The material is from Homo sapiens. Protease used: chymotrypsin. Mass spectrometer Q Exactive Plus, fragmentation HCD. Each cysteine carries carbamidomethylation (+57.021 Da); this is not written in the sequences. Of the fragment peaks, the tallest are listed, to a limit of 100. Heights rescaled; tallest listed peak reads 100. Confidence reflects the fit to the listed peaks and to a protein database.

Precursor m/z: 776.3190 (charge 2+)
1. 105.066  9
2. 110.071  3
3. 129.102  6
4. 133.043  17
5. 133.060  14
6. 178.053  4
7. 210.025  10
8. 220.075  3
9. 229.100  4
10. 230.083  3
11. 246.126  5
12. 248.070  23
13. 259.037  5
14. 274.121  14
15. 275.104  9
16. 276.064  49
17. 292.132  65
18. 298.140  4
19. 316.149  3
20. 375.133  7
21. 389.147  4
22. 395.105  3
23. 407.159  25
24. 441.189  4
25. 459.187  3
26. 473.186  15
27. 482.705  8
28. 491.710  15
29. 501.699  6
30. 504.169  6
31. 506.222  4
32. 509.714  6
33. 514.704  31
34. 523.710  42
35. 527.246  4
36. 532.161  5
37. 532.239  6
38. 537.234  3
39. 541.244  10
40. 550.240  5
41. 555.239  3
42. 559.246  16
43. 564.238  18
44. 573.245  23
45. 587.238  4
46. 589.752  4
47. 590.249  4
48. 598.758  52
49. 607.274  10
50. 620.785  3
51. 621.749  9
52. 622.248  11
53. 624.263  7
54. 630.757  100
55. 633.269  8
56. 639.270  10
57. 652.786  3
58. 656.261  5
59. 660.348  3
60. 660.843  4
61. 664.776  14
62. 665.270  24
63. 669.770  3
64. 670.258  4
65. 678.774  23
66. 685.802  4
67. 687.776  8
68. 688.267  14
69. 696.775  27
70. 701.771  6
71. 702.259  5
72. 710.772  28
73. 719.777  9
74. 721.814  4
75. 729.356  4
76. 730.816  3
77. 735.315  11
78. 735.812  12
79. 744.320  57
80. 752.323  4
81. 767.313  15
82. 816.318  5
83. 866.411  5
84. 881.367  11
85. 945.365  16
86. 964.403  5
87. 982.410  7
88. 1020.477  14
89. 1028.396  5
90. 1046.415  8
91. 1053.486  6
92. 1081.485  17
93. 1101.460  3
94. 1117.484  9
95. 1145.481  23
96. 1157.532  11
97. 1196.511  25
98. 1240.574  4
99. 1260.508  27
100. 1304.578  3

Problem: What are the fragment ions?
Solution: 110.071 (imm. H), 133.043 (imm. C(cam)), 220.075 (a_2), 248.070 (b_2), 274.121 (y_2-H2O), 276.064 (internal-DC), 292.132 (y_2), 298.140 (internal-TVD-H2O), 316.149 (internal-TVD), 375.133 (internal-VDC), 389.147 (y_3-H2O), 395.105 (b_3), 407.159 (y_3), 473.186 (b_7++), 504.169 (a_4), 506.222 (y_4), 514.704 (b_8-H2O++), 523.710 (b_8++), 532.161 (b_4), 564.238 (b_9-H2O++), 573.245 (b_9++), 607.274 (y_5), 620.785 (y_10-CH4SO++), 621.749 (b_10-H2O++), 622.248 (b_10-NH3++), 624.263 (b_5-CH4SO), 630.757 (b_10++), 652.786 (y_10++), 670.258 (b_5-H2O), 688.267 (b_5), 701.771 (b_11-H2O++), 702.259 (b_11-NH3++), 710.772 (b_11++), 744.320 (precursor-CH4SO++), 752.323 (b_6-CH4SO), 767.313 (precursor-H2O++), 816.318 (b_6), 881.367 (b_7-CH4SO), 945.365 (b_7), 982.410 (b_8-CH4SO), 1020.477 (y_8), 1028.396 (b_8-H2O), 1046.415 (b_8), 1081.485 (b_9-CH4SO), 1117.484 (a_9), 1145.481 (b_9), 1157.532 (y_9), 1196.511 (b_10-CH4SO), 1240.574 (y_10-CH4SO), 1260.508 (b_10), 1304.578 (y_10)

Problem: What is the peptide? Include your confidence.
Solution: {"SCM[+15.9949]HRQETVDCL": 0.99}

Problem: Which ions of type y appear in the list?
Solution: y2, y3, y4, y5, y8, y9 and y10.

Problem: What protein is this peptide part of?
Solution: Calcium/calmodulin-dependent protein kinase type II subunit alpha (CAMK2A, Q9UQM7), residues 279 to 290.

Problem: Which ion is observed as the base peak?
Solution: The peak at m/z 630.757 is assigned to b_10++, which represents the first 10 residues (SCMHRQETVD), charge 2+.